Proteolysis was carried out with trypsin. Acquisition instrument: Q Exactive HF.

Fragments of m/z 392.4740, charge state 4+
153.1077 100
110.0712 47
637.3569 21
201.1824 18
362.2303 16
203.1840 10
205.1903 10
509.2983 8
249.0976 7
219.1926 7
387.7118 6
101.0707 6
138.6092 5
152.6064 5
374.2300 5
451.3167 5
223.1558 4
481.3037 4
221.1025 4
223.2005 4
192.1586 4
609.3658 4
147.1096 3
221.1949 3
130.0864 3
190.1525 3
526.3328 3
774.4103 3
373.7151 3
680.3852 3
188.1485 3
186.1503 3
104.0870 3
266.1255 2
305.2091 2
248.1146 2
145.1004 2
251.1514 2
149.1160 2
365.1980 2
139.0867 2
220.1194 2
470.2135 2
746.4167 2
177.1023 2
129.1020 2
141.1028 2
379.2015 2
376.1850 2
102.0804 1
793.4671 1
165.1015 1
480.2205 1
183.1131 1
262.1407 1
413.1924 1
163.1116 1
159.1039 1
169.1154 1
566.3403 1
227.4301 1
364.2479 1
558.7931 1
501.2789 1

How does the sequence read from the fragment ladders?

The precursor at m/z 392.4740 with charge 4+ has a neutral mass of 1565.867 Da.

y ladder as read from the C-terminus, with water plus a proton (19.018) as the base:
y1 451.3167: +432.2989 = K(+304.21)
y2 566.3403: +115.0236 = D
y3 680.3852: +114.0449 = N
y4 793.4671: +113.0819 = L/I
The whole peptide (MH+) lies 773.41 above the last y ion, matching a gap of unknown composition

b-ion ladder, read starting at the N-terminus, from a single proton (1.007):
b1 362.2303: +361.2230 = G with the terminal +304.21
b2 509.2983: +147.0680 = F
b3 637.3569: +128.0586 = Q
b4 774.4103: +137.0534 = H

The matched peptide reads [iTRAQ8plex]-GFQHINDK[iTRAQ8plex] and has a calculated mass of 1565.878 Da. Telling L from I takes more than these masses.

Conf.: very strong, 99%
Assignments: 451.3167 [y1], 566.3403 [y2], 680.3852 [y3], 793.4671 [y4], 362.2303 [b1], 509.2983 [b2], 637.3569 [b3], 774.4103 [b4], 387.7118 [b4²⁺], 501.2789 [b6²⁺], 558.7931 [b7²⁺], 379.2015 [b4-NH3²⁺], 481.3037 [a2], 609.3658 [a3], 746.4167 [a4], 413.1924 [int(FQH)], 480.2205 [int(HIND)], 101.0707 [imm(Q)], 110.0712 [imm(H)], 305.2091 [whole tag]